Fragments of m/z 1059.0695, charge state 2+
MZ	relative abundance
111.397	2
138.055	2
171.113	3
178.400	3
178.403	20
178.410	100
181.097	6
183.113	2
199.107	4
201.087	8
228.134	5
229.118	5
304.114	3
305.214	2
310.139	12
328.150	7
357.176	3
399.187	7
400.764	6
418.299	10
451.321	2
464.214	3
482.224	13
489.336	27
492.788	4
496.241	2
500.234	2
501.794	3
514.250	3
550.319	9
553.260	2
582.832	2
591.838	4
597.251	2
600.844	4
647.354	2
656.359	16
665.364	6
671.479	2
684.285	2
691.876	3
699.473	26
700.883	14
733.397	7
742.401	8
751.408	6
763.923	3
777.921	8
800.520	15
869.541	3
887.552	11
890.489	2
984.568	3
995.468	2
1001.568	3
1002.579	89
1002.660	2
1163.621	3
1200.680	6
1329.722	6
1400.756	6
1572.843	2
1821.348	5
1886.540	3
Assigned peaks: b1 +[TMTpro]-L 418.299, b2 +A 489.336, b4 +PI 699.473, b5 +T 800.520, b6 +S 887.552, b7 +D 1002.579, b9 +PT 1200.680, b10 +E 1329.722, b11 +A 1400.756, b13 +TA 1572.843, y2-H2O 201.087, b6-H2O 869.541, b7-H2O 984.568, a4 671.479, internal AVG 228.134, internal TSD 304.114, internal PTE-H2O 310.139, internal PTE 328.150, internal GAVE 357.176, internal PTEA 399.187, internal PTEAT 500.234, internal PITSD 514.250, tag ion 305.214
First choice: [TMTpro]-LAPITSDPTEATAVGAVEA (firm, 99%)
Chemical formula: C86[13C]7H154N20[15N]2O33
Calculated monoisotopic mass: 2116.1224 Da
Intensity explained: 46%
Cleavages seen: 10 of 18
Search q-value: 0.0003
Observed mass: 2116.124 Da
Order not fixed by the main ion series: P3-I4, P8-T9, T12-A13, V14-A19

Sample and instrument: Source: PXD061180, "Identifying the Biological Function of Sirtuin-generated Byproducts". The sample analysed here came from Homo sapiens. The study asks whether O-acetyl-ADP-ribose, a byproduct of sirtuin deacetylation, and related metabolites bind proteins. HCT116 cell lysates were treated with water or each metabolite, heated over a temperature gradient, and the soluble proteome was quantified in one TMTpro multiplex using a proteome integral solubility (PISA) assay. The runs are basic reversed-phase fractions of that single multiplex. Recorded for this sample: strain: HCT116; material: cell lysate; extract: soluble fraction after 48-58 °C heat gradient; multiplexed treatments: water control, O-acetyl-ADP-ribose, ADP-ribose, nicotinamide, NAD, AMP (1 mM each). Peptides were generated by digestion with trypsin. Fragmentation: HCD; instrument: Orbitrap Fusion Lumos.